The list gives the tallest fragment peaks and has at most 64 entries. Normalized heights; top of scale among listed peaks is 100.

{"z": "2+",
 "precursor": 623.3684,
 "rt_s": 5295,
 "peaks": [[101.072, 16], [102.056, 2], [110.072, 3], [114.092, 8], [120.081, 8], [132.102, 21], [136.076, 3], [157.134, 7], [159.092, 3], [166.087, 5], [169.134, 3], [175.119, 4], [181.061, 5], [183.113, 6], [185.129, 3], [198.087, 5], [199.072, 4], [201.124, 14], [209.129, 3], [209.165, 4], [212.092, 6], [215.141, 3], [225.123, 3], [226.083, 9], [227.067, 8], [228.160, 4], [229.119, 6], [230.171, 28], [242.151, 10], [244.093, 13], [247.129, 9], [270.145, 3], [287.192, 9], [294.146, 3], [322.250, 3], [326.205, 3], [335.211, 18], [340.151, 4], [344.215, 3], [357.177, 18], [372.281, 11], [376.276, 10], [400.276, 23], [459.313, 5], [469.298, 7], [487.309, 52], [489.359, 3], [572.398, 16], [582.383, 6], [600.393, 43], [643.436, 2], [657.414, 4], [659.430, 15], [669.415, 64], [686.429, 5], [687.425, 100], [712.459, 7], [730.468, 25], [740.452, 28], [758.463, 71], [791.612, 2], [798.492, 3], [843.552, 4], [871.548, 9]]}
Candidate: (tmt)-GLSLSALQDL
ID confidence: 0.99
Molecular formula: C52[13C]4H97N12[15N]O18
Precursor error: +3.5 ppm
Share of listed intensity explained: 80%
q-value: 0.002
Observed mass: 1244.722 Da
Peptide ends: one end was not made by the enzyme
Order taken from the database: none
Fragment annotation: 132.102 y1, 247.129 y2, 287.192 b1, 400.276 b2, 487.309 b3, 600.393 b4, 687.425 b5, 758.463 b6, 871.548 b7, 114.092 y1-18, 229.119 y2-18, 357.177 y3-18, 469.298 b3-18, 582.383 b4-18, 669.415 b5-18, 740.452 b6-18, 372.281 a2, 459.313 a3, 572.398 a4, 659.430 a5, 730.468 a6, 843.552 a7, 157.134 int AL-28, 183.113 int LS-18, 185.129 int AL, 201.124 int LS, 242.151 int LQ, 244.093 int QD, 101.072 imm Q, 230.171 whole tag

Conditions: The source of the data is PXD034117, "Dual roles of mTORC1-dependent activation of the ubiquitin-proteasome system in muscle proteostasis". The sample comes from Mus musculus. The sample: material: skeletal muscle. The digest was prepared with trypsin. Measurements were performed with Q Exactive HF as the instrument.